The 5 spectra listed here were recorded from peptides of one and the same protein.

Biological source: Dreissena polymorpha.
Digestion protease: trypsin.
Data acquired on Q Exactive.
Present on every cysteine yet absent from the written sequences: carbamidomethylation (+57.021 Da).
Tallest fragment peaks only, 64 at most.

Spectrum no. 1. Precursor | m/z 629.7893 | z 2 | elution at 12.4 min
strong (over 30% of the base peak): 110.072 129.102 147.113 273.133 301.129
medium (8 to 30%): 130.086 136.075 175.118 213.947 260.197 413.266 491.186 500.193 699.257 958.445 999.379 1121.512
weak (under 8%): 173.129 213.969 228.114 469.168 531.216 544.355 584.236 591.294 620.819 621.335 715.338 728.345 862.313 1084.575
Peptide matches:
* HYTEHTDDIK, 0.99
Peak assignments: 110.07 -> Imm-H, 273.13 -> a2, 301.13 -> b2, 129.10 -> y1-H2O, 147.11 -> y1, 500.19 -> b8++, 260.20 -> y2, 130.09 -> y1-NH3, 999.38 -> b8, 958.45 -> y8, 1121.51 -> y9, 491.19 -> b8-H2O++, 136.08 -> Imm-Y, 469.17 -> internal HTDD, 591.29 -> y5, 531.22 -> b4

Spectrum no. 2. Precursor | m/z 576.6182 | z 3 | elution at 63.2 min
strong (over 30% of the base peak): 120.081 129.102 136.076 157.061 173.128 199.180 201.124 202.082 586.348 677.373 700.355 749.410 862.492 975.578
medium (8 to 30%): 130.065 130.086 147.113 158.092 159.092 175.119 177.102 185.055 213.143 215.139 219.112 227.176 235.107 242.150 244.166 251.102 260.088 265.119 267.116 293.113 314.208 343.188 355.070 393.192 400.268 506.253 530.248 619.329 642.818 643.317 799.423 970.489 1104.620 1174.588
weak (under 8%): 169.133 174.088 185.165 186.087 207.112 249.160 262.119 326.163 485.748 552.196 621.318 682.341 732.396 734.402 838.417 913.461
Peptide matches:
* SNSGDYEILYWRPK, 0.99
Peak assignments: 136.08 -> Imm-Y, 749.41 -> y5, 862.49 -> y6, 129.10 -> y1-H2O, 586.35 -> y4, 975.58 -> y7, 202.08 -> b2, 185.06 -> b2-NH3, 244.17 -> y2, 147.11 -> y1, 1104.62 -> y8, 506.25 -> internal YWR, 159.09 -> Imm-W, 400.27 -> y3, 260.09 -> internal SGD, 130.09 -> y1-NH3, 174.09 -> a2

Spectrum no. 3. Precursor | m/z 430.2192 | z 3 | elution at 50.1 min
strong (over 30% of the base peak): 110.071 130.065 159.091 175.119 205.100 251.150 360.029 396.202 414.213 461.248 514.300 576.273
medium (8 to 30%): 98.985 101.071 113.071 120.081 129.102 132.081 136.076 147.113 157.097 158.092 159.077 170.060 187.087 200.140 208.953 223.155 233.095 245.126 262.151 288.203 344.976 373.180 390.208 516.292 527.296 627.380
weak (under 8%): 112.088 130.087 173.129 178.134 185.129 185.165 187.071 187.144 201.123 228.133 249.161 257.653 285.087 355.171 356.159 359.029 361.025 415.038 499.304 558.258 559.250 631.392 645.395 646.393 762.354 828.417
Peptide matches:
* HLYLWDAQSR, 0.99
Peak assignments: 159.09 -> Imm-W, 576.27 -> y5, 251.15 -> b2, 461.25 -> y4, 396.20 -> b3-H2O, 414.21 -> b3, 110.07 -> Imm-H, 175.12 -> y1, 223.16 -> a2, 527.30 -> b4, 262.15 -> y2, 390.21 -> y3, 158.09 -> y1-NH3, 373.18 -> y3-NH3, 136.08 -> Imm-Y, 245.13 -> y2-NH3, 101.07 -> Imm-Q, 159.08 -> internal DA-CO, 499.30 -> a4, 558.26 -> y5-H2O, 187.07 -> internal DA, 112.09 -> Imm-R-NH3, 762.35 -> y6, 559.25 -> y5-NH3

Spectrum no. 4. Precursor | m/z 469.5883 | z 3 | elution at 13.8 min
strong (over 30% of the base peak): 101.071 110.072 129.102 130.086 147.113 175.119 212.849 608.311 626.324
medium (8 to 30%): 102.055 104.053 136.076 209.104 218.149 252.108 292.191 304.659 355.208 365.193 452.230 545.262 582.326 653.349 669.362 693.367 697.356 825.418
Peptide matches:
* TPRPSSAQLNHAK, 0.99
Peak assignments: 129.10 -> y1-H2O, 110.07 -> Imm-H, 147.11 -> y1, 608.31 -> b6-H2O, 626.32 -> b6, 130.09 -> y1-NH3, 101.07 -> Imm-Q, 355.21 -> b3, 693.37 -> y6-NH3, 825.42 -> b8, 669.36 -> a7, 304.66 -> b6-H2O++, 697.36 -> b7, 582.33 -> y5, 209.10 -> internal HA, 218.15 -> y2, 452.23 -> y4-NH3, 252.11 -> internal NH, 653.35 -> y12++, 365.19 -> internal LNH

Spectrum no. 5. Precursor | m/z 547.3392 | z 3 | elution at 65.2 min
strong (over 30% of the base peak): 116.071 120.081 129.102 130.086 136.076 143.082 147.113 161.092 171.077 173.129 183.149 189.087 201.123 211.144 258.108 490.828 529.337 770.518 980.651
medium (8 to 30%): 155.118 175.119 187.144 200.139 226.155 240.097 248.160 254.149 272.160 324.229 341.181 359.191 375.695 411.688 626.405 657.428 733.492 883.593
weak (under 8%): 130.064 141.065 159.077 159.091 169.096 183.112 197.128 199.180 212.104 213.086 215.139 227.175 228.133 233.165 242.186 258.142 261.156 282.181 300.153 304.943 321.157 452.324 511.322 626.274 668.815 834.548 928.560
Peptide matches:
* STSIGTLPLLKPALTK, 0.99
Peak assignments: 490.83 -> y9++, 980.65 -> y9, 173.13 -> internal SI-CO, 129.10 -> y1-H2O, 529.34 -> y5, 116.07 -> y2-NH3++, 171.08 -> b2-H2O, 161.09 -> a2, 258.11 -> b3-H2O, 147.11 -> y1, 201.12 -> internal SI, 211.14 -> internal LP, 130.09 -> y1-NH3, 183.15 -> internal LP-CO, 189.09 -> b2, 770.52 -> y7, 324.23 -> internal LPL, 254.15 -> internal IGT-H2O, 626.41 -> y12++, 248.16 -> y2, 657.43 -> y6, 187.14 -> internal TL-CO, 272.16 -> internal IGT, 883.59 -> y8, 226.16 -> internal KP, 359.19 -> internal TSIG, 169.10 -> internal PA, 258.14 -> internal SIG, 282.18 -> internal PAL, 215.14 -> internal TL, 183.11 -> internal SI-H2O, 159.08 -> internal GT, 197.13 -> internal TL-H2O, 227.18 -> internal LL, 452.32 -> internal PLLK, 242.19 -> internal LK, 199.18 -> internal LL-CO, 511.32 -> y5-H2O, 141.07 -> internal GT-H2O

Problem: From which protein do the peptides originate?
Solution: Echinoderm microtubule-associated protein-like 2 (DPMN_101980, A0A9D4LKE9).

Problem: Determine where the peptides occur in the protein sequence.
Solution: TPRPSSAQLNHAK (150-162), STSIGTLPLLKPALTK (164-179), HYTEHTDDIK (274-283), HLYLWDAQSR (575-584), SNSGDYEILYWRPK (698-711).

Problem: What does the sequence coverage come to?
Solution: 63 of its 825 residues (8%).